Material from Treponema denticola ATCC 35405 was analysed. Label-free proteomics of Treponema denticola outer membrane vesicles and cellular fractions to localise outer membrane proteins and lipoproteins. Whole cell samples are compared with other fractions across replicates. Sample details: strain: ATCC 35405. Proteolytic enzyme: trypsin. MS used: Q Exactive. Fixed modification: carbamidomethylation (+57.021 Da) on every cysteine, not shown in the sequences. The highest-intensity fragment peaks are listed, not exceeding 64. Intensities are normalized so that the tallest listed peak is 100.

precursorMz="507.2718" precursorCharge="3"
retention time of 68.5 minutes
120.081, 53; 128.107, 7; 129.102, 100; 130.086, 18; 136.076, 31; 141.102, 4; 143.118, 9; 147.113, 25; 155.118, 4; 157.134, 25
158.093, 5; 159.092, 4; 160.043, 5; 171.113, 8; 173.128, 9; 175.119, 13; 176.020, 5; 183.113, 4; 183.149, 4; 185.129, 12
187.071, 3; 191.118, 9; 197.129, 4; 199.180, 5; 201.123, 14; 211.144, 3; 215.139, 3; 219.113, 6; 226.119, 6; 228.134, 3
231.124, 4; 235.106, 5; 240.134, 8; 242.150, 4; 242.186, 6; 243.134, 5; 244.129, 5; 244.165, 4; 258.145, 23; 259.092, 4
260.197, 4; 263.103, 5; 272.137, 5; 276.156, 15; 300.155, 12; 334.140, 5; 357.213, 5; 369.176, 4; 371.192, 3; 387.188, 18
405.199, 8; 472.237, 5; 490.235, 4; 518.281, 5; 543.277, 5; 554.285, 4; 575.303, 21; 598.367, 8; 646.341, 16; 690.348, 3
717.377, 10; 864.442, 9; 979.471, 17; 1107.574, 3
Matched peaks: 120.081 = Imm-F; 129.102 = y1-H2O; 130.086 = y1-NH3; 143.118 = GL-CO internal; 147.113 = y1; 157.134 = a2; 171.113 = GL internal; 185.129 = b2; 187.071 = AD internal; 191.118 = FA-CO internal; 215.139 = LE-CO internal; 219.113 = FA internal; 235.106 = DF-CO internal; 242.150 = AGL internal; 242.186 = LK internal; 243.134 = LE internal; 244.129 = KD internal; 258.145 = y2-H2O; 259.092 = EE internal; 263.103 = DF internal; 276.156 = y2; 300.155 = b3; 334.140 = DFA internal; 357.213 = DLK internal; 371.192 = AGLE internal; 387.188 = y3-H2O; 405.199 = y3; 472.237 = DLKD internal; 490.235 = y9^2; 518.281 = y4; 554.285 = y10^2; 575.303 = y5; 646.341 = y6; 717.377 = y7; 864.442 = y8; 979.471 = y9; 1107.574 = y10
Candidate: IADLKDFAAGLEEK
How sure: 0.99
Modified residues: none
Molecular formula: C68H110N16O23
Calculated mass: 1518.7930 Da
Explained intensity: 74%
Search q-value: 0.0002
From protein: Uncharacterized protein (TDE_2244, Q73KH4)
Taxon: Treponema denticola
Measured neutral mass: 1518.794 Da